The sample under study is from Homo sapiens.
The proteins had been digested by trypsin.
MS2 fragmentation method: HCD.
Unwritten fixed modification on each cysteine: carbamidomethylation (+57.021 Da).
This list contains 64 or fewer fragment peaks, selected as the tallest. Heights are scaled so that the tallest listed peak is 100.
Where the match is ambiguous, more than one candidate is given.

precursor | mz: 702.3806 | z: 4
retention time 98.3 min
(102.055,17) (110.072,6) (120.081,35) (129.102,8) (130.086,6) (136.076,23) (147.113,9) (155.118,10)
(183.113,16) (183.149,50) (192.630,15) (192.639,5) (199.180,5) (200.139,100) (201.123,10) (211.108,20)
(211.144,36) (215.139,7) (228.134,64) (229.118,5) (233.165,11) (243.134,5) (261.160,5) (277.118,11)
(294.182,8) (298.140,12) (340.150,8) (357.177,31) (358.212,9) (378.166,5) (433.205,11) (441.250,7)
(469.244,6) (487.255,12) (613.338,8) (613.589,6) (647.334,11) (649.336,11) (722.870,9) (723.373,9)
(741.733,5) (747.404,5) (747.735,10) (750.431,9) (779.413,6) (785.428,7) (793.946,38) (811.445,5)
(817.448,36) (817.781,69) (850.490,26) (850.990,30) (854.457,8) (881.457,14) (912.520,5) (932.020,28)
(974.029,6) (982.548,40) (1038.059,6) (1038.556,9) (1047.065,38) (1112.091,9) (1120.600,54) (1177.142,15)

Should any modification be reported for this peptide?
None.

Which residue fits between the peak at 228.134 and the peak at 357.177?
Gap 129.043: glutamate (E), residue mass 129.043.

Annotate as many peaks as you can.
y1 147.113
y4 433.205
y6 647.334
y13^2+ 750.431
y14^2+ 793.946
y15^2+ 850.490
y16^2+ 932.020
y17^2+ 982.548
y18^2+ 1047.065
y19^2+ 1120.600
y19^3+ 747.404
y20^2+ 1177.142
y21^3+ 817.448
y21^4+ 613.338
b2 228.134
b3 357.177
y1-H2O 129.102
y1-NH3 130.086
y14-NH3^2+ 785.428
y17-NH3^2+ 974.029
y18-H2O^2+ 1038.059
y18-NH3^2+ 1038.556
y19-NH3^2+ 1112.091
b2-NH3 211.108
b3-NH3 340.150
a2 200.139
internal LS-H2O 183.113
internal PL-CO 183.149
internal LS 201.123
internal PL 211.144
internal TL 215.139
internal LD 229.118
internal LF-CO 233.165
internal LE 243.134
internal LF 261.160
internal FE 277.118
internal PLF 358.212
internal FET 378.166
internal EPLF 487.255
imm(E) 102.055
imm(F) 120.081
imm(Y) 136.076
y21^4+ isotope 613.589
y19^3+ isotope 747.735
y21^3+ isotope 817.781
y15^2+ isotope 850.990

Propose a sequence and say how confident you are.
NLEPLFETYLSVLRKQLDTLGNDK 0.99